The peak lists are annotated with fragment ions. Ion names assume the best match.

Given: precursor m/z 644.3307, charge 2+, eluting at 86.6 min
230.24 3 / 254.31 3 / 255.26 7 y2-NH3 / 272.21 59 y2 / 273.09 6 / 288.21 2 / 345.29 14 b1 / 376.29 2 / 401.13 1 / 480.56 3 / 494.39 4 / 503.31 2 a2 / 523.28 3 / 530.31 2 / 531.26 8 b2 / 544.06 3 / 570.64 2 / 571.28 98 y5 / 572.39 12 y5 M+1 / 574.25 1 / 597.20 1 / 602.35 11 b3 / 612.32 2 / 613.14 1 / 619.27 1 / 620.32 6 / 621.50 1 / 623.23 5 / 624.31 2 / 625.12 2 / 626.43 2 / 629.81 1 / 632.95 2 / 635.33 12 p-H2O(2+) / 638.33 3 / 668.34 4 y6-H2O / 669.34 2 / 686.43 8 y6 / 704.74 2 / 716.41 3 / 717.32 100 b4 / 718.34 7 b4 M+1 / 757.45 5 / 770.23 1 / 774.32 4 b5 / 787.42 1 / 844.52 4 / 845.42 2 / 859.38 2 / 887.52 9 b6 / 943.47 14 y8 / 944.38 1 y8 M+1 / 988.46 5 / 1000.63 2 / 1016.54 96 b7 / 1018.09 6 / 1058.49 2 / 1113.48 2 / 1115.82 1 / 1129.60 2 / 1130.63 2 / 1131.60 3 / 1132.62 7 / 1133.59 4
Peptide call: (+229.16)-DWAN(+0.98)GLEPR
Assignment confidence: 99%
Competing matches: none found
Mods: a TMT 6/10/11-plex tag on the N-terminus and deamidation on N4 | Elemental formula: C54[13C]4H87N14[15N]O18 | Calculated monoisotopic mass: 1286.6458 Da | Share of listed intensity explained: 79% | Protein: Hydrolase (PAPYR_5102, A0ABQ8UNH1) | Organism: Paratrimastix pyriformis | Order not fixed by the main ion series: P8-R9

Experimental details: The sample material stems from Paratrimastix pyriformis. Experimental condition: material: cells; tmt channels: differential centrifugation subcellular fractions (LOPIT). The proteins had been digested by trypsin. Acquired on Orbitrap Fusion with CID. Expect fragment mass errors of up to 0.5 m/z.